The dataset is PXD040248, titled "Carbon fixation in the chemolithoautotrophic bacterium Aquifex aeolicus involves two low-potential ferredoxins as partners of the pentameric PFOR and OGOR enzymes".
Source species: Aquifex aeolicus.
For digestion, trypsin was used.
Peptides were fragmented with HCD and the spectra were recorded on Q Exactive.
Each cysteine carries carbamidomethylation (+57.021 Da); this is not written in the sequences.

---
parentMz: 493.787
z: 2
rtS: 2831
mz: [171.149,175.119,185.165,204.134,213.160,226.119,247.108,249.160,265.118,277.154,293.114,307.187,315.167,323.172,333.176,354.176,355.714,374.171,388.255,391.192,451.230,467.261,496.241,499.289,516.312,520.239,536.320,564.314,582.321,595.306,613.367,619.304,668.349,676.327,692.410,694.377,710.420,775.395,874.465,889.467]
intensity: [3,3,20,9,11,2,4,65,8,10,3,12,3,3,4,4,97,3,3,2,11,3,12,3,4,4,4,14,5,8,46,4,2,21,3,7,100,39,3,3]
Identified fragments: {"y3": 388.255, "y4": 516.312, "y5": 613.367, "y5++": 307.187, "y6": 710.420, "y6++": 355.714, "b2": 277.154, "y4-NH3": 499.289, "a2": 249.160, "internal PQ": 226.119, "internal PPQ": 323.172, "internal PQQ": 354.176, "internal PPQQ": 451.230, "internal PQQI": 467.261, "internal PPQQI": 564.314}
Candidate peptides:
  YLPPQQIK (0.99)
Modifications: none | Elemental formula: C47H75N11O12 | Theoretical neutral mass: 985.5597 Da | Bond coverage: 4 of 7